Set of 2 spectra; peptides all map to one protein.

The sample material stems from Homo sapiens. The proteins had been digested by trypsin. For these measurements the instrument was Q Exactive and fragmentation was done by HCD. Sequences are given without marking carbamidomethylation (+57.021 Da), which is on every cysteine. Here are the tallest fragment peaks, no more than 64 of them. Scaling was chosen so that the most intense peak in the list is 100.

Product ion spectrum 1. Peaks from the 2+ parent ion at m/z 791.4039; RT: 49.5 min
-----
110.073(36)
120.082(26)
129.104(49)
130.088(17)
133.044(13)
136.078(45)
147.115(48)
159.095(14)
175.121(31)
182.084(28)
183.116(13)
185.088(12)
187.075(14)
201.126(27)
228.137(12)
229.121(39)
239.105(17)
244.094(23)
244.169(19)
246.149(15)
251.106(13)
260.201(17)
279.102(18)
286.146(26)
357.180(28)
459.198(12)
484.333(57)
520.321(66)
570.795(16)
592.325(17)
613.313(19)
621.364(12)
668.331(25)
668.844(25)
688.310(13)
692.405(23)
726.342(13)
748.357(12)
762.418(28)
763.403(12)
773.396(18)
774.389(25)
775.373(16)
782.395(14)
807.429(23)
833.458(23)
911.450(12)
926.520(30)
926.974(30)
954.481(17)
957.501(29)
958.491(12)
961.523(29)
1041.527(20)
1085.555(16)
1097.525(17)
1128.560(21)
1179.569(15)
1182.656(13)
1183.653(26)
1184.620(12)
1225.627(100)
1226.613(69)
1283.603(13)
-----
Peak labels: 147.115 [y1+]; 260.201 [y2+]; 520.321 [y4+]; 621.364 [y5+]; 692.405 [y6+]; 807.429 [y7+]; 954.481 [y8+]; 1041.527 [y9+]; 1128.560 [y10+]; 1225.627 [y11+]; 613.313 [y11++]; 229.121 [b2+]; 357.180 [b3+]; 775.373 [b7+]; 129.104 [y1-H2O+]; 130.088 [y1-NH3+]; 668.331 [y12-H2O++]; 668.844 [y12-NH3++]; 726.342 [y13-NH3++]; 201.126 [a2+]; 782.395 [prec-H2O++]; 120.082 [immonium F]; 136.078 [immonium Y]
Likeliest peptide: LDQPSSFDATPYIK
Estimated confidence: firm, 99%
Alternative assignments: none close

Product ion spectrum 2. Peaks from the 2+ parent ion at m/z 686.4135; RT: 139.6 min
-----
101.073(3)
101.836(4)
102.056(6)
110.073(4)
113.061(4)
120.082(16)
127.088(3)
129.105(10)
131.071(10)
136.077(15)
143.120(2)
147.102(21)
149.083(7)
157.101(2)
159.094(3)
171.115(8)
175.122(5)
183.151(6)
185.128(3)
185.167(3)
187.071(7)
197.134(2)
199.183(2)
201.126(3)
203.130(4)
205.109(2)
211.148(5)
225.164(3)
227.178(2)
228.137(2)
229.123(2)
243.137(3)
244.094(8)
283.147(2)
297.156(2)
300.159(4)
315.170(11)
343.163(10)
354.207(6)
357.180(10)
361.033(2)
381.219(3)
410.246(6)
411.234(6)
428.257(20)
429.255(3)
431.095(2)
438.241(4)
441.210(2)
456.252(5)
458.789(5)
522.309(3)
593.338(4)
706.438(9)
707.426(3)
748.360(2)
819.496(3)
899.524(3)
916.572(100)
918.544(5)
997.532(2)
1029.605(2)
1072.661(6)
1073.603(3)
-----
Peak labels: 175.122 [y1+]; 522.309 [y4+]; 593.338 [y5+]; 706.438 [y6+]; 916.572 [y8+]; 458.789 [y8++]; 1072.661 [y10+]; 171.115 [b2+]; 300.159 [b3+]; 357.180 [b4+]; 456.252 [b5+]; 438.241 [b5-H2O+]; 143.120 [a2+]; 428.257 [a5+]; 129.105 [internal GV-CO]; 157.101 [internal GV]; 183.151 [internal PI-CO]; 199.183 [internal IL-CO]; 211.148 [internal PI]; 227.178 [internal IL]; 244.094 [internal GEG]; 343.163 [internal GEGV]; 102.056 [immonium E]; 120.082 [immonium F]
Likeliest peptide: LGEGVPILASFLR
Estimated confidence: firm, 99%
Alternative assignments: none close

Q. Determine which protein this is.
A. Cullin-associated NEDD8-dissociated protein 1 (CAND1, Q86VP6).

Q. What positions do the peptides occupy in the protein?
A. LDQPSSFDATPYIK (553-566), LGEGVPILASFLR (648-660).

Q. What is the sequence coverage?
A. In residues: 27 of 1230, or 2%.